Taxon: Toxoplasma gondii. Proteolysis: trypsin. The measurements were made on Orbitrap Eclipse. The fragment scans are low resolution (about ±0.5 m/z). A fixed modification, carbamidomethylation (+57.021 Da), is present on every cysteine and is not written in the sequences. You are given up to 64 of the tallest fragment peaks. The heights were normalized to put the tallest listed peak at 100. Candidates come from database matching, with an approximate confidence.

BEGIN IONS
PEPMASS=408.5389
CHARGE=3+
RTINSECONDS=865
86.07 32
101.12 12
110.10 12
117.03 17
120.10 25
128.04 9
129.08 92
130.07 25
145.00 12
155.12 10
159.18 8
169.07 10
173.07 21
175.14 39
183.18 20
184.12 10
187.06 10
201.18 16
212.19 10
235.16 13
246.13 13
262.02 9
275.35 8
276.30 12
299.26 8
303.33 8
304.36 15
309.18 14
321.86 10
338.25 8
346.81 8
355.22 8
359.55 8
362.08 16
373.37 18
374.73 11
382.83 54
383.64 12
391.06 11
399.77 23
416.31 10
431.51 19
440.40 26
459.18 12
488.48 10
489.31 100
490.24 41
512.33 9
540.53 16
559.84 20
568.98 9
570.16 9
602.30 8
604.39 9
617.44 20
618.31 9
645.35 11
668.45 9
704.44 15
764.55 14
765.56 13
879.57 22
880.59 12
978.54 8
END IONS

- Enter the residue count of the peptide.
  A total of 11 residues.

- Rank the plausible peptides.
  {"SGTVDFKGQER": 0.99}

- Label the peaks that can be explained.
  120.10 imm(F) | 175.14 y1 | 246.13 b3 | 304.36 y2 or b6(2+) | 382.83 y6(2+) | 440.40 y7(2+) | 489.31 y4 | 490.24 y4 M+1 | 540.53 y9(2+) | 568.98 y10(2+) | 617.44 y5 | 618.31 y5 M+1 | 764.55 y6 | 879.57 y7 | 880.59 y7 M+1 | 978.54 y8

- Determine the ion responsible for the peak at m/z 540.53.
  Peak at m/z 540.53, assigned y9(2+): the last 9 residues (TVDFKGQER), charge 2+.